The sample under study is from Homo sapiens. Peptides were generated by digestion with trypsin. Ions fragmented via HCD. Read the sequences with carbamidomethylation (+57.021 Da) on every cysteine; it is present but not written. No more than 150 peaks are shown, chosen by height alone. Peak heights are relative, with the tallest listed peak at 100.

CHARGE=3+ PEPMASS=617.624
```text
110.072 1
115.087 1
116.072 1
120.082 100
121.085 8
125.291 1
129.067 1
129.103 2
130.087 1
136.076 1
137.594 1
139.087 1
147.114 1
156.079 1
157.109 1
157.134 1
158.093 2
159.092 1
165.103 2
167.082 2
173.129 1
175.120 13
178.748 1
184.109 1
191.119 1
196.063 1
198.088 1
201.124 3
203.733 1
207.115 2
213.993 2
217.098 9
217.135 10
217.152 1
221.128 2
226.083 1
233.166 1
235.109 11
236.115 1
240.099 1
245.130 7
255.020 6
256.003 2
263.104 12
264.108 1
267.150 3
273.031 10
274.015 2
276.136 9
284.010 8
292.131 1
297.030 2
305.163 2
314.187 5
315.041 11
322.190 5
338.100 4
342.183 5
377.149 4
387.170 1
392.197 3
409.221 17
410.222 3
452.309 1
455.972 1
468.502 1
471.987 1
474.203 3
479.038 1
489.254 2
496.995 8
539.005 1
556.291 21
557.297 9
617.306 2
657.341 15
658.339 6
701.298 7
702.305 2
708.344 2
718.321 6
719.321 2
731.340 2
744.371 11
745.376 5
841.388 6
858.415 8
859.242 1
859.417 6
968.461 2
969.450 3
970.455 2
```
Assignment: FDNPPFFQNSTFSFR [firm]
Modifications: none
Theoretical neutral mass: 1849.8424 Da
Backbone bonds with an ion: 11 of 14
Protein: L-dopachrome tautomerase (DCT, P40126)
Protein's organism: Homo sapiens
Precursor neutral mass: 1849.850 Da
Fragment ions: y1 +R at 175.120, y2 +F at 322.190, y3 +S at 409.221, y4 +F at 556.291, y5 +T at 657.341, y6 +S at 744.371, y7 +N at 858.415, b2 +FD at 263.104, b3 +N at 377.149, b4 +P at 474.203, b6 +PF at 718.321, y1-H2O at 157.109, y1-NH3 at 158.093, y2-NH3 at 305.163, y3-NH3 at 392.197, y7-NH3 at 841.388, y8-H2O at 968.461, y8-NH3 at 969.450, b6-NH3 at 701.298, a2 at 235.109, internal PF-CO at 217.135, internal PF at 245.130, internal FQ at 276.136, internal PPF at 342.183, internal PPFF at 489.254, Imm-F at 120.082, Imm-F iso1 at 121.085, a2 iso1 at 236.115, b2 iso1 at 264.108, y3 iso1 at 410.222, y4 iso1 at 557.297, y5 iso1 at 658.339, b6-NH3 iso1 at 702.305, b6 iso1 at 719.321, y6 iso1 at 745.376, y7 iso1 at 859.417, y8-NH3 iso1 at 970.455